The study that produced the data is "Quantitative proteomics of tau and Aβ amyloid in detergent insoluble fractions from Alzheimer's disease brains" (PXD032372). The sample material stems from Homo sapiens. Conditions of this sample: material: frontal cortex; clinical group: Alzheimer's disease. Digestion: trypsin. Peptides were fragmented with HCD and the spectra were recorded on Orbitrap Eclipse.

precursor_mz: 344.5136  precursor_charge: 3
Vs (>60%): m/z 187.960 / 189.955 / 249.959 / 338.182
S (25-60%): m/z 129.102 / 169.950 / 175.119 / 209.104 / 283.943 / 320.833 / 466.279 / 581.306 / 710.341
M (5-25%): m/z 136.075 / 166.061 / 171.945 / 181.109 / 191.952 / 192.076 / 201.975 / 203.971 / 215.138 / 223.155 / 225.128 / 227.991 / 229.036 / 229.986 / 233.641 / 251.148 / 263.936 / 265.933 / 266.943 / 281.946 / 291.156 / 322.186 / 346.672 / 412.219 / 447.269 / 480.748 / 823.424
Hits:
  AHLEDKYR	almost certain
Precursor mass error: -0.6 ppm | Explained intensity: 41% | Cleavages seen: 7 of 7 | From protein: Dystrophin (DMD, P11532) | Protein's organism: Homo sapiens | Measured neutral mass: 1030.519 Da
Fragment annotation: 175.119 (y1), 338.182 (y2), 466.279 (y3), 233.641 (y3^2), 581.306 (y4), 291.156 (y4^2), 710.341 (y5), 823.424 (y6), 412.219 (y6^2), 480.748 (y7^2), 320.833 (y7^3), 209.104 (b2), 322.186 (b3), 225.128 (y3-NH3^2), 346.672 (y5-H2O^2), 181.109 (a2), 136.075 (immonium Y)